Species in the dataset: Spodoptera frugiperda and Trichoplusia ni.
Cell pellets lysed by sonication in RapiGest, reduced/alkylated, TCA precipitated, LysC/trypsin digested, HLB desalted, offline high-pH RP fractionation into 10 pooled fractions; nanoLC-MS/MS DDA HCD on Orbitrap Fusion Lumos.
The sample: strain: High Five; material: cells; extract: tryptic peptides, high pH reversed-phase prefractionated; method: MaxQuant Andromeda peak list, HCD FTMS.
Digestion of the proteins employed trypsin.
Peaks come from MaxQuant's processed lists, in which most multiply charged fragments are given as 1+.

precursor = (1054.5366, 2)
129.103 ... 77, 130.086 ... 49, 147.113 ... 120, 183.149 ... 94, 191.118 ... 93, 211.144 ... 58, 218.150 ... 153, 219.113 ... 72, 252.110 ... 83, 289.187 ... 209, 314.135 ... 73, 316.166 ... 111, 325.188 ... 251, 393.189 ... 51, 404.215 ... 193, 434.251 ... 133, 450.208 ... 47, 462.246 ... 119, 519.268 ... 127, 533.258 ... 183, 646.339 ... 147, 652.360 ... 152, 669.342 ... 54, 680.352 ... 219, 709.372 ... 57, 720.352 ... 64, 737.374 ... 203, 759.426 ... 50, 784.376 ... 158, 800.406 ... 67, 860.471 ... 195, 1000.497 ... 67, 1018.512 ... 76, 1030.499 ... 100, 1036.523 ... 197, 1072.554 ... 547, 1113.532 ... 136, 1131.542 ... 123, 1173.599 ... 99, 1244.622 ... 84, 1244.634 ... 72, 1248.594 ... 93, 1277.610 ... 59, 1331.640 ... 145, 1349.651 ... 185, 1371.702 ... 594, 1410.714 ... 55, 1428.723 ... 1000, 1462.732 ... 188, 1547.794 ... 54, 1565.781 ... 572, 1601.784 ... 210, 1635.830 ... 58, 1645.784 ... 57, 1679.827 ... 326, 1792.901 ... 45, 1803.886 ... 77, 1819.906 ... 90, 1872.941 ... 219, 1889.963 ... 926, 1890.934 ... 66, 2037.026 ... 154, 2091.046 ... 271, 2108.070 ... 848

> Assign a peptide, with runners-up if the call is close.
AFPINHGPTTPDTLLEDAAK [high, 99%]

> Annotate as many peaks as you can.
- y14, 1428.723
- y18, 1889.963
- parent, 2108.070
- y13, 1371.702
- y15, 1565.781
- y10, 1072.554
- y16, 1679.827
- internal-PIN, 325.188
- b6, 680.352
- y3, 289.187
- b7, 737.374
- b10, 1036.523
- y8, 860.471
- y4, 404.215
- b14, 1462.732
- b13, 1349.651
- y5, 533.258
- y19, 2037.026
- y2, 218.150
- a6, 652.360
- y6, 646.339
- b13-H2O, 1331.640
- internal-PINHG, 519.268
- y1, 147.113
- internal-PINH, 462.246
- b3, 316.166
- y11, 1173.599
- internal-PI-CO, 183.149
- a2, 191.118
- b12, 1248.594
- internal-NH, 252.110
- y1-H2O, 129.103
- b10-H2O, 1018.512
- internal-TPD, 314.135
- b2, 219.113
- b18, 1890.934
- b7-NH3, 720.352
- internal-PI, 211.144
- y14-H2O, 1410.714
- internal-PDTLLE, 669.342
- internal-HGPT, 393.189
- y7, 759.426
- y1-NH3, 130.086
- y17, 1792.901

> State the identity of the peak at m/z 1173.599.
Identity of m/z 1173.599: y11 - the last 11 residues (TPDTLLEDAAK), charge 1+.

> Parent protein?
Ubiquitin carboxyl-terminal hydrolase (LOC113497019, A0A7E5VV85, Trichoplusia ni), residues 187 to 206.

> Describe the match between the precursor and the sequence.
The error is 0.0 ppm, given a calculated m/z of 1054.5366.

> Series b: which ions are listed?
b2, b3, b6, b7, b10, b12, b13, b14 and b18.